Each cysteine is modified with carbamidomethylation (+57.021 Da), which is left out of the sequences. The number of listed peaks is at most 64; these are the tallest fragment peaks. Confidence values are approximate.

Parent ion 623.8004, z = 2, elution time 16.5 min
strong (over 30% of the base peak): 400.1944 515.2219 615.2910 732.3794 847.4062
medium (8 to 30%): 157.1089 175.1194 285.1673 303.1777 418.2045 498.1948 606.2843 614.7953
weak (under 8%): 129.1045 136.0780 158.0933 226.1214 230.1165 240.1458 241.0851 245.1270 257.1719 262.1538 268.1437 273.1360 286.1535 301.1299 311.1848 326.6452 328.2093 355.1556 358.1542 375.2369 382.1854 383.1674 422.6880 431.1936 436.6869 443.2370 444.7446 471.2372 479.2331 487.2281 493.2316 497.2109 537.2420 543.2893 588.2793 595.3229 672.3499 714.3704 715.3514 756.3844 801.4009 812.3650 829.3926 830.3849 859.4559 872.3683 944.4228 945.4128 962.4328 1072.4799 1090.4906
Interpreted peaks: y1 +R = 175.1194, y2 +S = 262.1538, y3 +I = 375.2369, y5 +GY = 595.3229, y6 +H = 732.3794, y7 +D = 847.4062, y8 +D = 962.4328, y9 +Q = 1090.4906, b2 +RQ = 285.1673, b3 +D = 400.1944, b4 +D = 515.2219, b5++ +H = 326.6452, b6++ +G = 355.1556, b7 +Y = 872.3683, b7++ = 436.6869, b8++ +I = 493.2316, b9 +S = 1072.4799, y1-H2O = 157.1089, y1-NH3 = 158.0933, y2-NH3 = 245.1270, y6-H2O = 714.3704, y6-NH3 = 715.3514, y7-H2O = 829.3926, y7-NH3 = 830.3849, y8-H2O = 944.4228, y8-NH3 = 945.4128, y9-NH3++ = 537.2420, b2-NH3 = 268.1437, b3-H2O = 382.1854, b3-NH3 = 383.1674, b4-H2O = 497.2109, b4-NH3 = 498.1948, a2 = 257.1719, a4 = 487.2281, prec-H2O++ = 614.7953, prec-NH3++ = 615.2910, HGY internal = 358.1542, HGYI internal = 471.2372, immonium Y = 136.0780
ID: RQDDHGYISR [confident]
Modifications: none | Molecular formula: C51H79N19O18 | Monoisotopic mass: 1245.5850 Da | Backbone bonds with an ion: 9 of 9 | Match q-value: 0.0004 | Protein: Alpha-crystallin A chain (CRYAA, P02489) | Measured neutral mass: 1245.586 Da | Specificity: one end was not made by the enzyme | Order taken from the database: none

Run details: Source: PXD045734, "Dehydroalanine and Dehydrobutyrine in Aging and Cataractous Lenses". Source species: Homo sapiens. Sample details: material: lens fiber cells; extract: urea-insoluble fraction. Digestion of the proteins employed trypsin. Mass spectrometer: Q Exactive. Fragmentation method: HCD.